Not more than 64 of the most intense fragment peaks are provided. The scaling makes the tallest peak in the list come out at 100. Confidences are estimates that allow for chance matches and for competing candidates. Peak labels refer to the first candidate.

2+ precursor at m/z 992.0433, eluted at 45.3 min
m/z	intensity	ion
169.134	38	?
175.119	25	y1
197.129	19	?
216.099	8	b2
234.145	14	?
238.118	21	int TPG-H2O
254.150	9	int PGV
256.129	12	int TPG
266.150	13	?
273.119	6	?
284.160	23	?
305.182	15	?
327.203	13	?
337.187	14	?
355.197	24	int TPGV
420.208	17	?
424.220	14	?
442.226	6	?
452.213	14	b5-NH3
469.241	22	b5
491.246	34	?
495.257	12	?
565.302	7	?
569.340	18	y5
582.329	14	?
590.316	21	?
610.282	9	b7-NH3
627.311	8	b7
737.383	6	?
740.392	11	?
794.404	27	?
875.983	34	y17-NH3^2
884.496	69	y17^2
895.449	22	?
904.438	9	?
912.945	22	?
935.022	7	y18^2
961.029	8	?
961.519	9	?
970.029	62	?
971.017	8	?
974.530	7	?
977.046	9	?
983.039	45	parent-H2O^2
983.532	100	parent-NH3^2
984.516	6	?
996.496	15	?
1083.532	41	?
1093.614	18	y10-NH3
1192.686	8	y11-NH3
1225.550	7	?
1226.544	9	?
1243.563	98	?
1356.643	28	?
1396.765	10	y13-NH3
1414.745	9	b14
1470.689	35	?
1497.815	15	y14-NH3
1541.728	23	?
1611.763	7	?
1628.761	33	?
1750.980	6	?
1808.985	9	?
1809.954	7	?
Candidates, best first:
- NTPGVTGFVGLTNRPSPLR (fairly confident, 90%)
Modifications: none
Calculated mass: 1982.0698 Da
Precursor mass error: +1.2 ppm
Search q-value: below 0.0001
Neutral mass: 1982.072 Da
Stretches of unproven order: P3-V5, T6-G7, F8-R14, P15-L18

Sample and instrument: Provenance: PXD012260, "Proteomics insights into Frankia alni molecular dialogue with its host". The sample was obtained from Frankia alni ACN14a. Sample details: strain: ACN14a. Protein cleavage by trypsin. Instrument: Q Exactive.